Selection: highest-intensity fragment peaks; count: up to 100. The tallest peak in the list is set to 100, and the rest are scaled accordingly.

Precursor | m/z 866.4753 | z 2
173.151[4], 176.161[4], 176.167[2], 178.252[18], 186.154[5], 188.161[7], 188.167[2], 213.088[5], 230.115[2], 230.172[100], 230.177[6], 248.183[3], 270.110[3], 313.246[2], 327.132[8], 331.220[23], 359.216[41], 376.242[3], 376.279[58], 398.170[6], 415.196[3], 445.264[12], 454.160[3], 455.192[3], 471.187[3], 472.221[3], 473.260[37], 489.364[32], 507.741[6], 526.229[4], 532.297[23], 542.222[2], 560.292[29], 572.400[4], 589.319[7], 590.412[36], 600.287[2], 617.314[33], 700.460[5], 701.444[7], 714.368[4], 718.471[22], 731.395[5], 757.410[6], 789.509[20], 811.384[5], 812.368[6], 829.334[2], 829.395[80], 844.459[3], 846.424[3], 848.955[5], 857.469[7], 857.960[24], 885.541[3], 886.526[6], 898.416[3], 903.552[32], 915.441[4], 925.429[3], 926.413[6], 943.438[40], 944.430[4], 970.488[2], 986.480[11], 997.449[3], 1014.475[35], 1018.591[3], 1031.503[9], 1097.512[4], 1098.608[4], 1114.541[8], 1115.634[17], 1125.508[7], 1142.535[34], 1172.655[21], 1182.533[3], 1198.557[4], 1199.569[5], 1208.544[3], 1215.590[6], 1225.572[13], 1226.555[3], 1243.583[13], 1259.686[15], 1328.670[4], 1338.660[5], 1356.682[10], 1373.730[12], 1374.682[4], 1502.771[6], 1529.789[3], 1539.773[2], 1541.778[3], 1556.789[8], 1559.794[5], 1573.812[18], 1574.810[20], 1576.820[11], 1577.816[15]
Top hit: [TMT6plex]-ENSGPDNAQTLK[TMT6plex]
P(correct): 0.99
Modifications: a TMT 6/10/11-plex tag on the N-terminus and a TMT 6/10/11-plex tag on K12; Explained intensity: 79%; Cleavages seen: 11 of 11; Organism: Desulfitobacterium hafniense; Residues the ladder does not order: none
Labelled peaks:
| m/z | ion |
|---|---|
| 376.279 | y1 |
| 489.364 | y2 |
| 590.412 | y3 |
| 718.471 | y4 |
| 789.509 | y5 |
| 903.552 | y6 |
| 1115.634 | y8 |
| 1172.655 | y9 |
| 1259.686 | y10 |
| 1373.730 | y11 |
| 359.216 | b1 |
| 473.260 | b2 |
| 560.292 | b3 |
| 617.314 | b4 |
| 714.368 | b5 |
| 829.395 | b6 |
| 943.438 | b7 |
| 1014.475 | b8 |
| 1142.535 | b9 |
| 1243.583 | b10 |
| 572.400 | y3-H2O |
| 700.460 | y4-H2O |
| 701.444 | y4-NH3 |
| 885.541 | y6-H2O |
| 886.526 | y6-NH3 |
| 1098.608 | y8-NH3 |
| 600.287 | b4-NH3 |
| 811.384 | b6-H2O |
| 812.368 | b6-NH3 |
| 925.429 | b7-H2O |
| 926.413 | b7-NH3 |
| 997.449 | b8-NH3 |
| 1125.508 | b9-NH3 |
| 1225.572 | b10-H2O |
| 1226.555 | b10-NH3 |
| 1338.660 | b11-H2O |
| 331.220 | a1 |
| 445.264 | a2 |
| 532.297 | a3 |
| 589.319 | a4 |
| 915.441 | a7 |
| 986.480 | a8 |
| 1114.541 | a9 |
| 1215.590 | a10 |
| 857.469 | p-H2O 2+ |
| 857.960 | p-NH3 2+ |
| 213.088 | internal-PD |
| 230.115 | internal-QT |
| 270.110 | internal-GPD |
| 327.132 | internal-PDN |
| 398.170 | internal-PDNA |
| 415.196 | internal-NAQT |
| 526.229 | internal-PDNAQ |
| 230.172 | whole tag |

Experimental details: Sample origin: Desulfitobacterium hafniense DCB-2. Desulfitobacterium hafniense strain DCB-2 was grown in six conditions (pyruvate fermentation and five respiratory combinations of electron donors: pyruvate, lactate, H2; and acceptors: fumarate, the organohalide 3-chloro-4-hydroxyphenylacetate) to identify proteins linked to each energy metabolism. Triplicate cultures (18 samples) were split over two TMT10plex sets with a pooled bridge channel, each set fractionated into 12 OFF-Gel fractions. Sample conditions: strain: DCB-2; material: cells; extract: OFF-Gel peptide fraction; fraction: 01. Proteolytic enzyme: trypsin. Note that the data were acquired on Orbitrap Fusion Lumos with HCD fragmentation.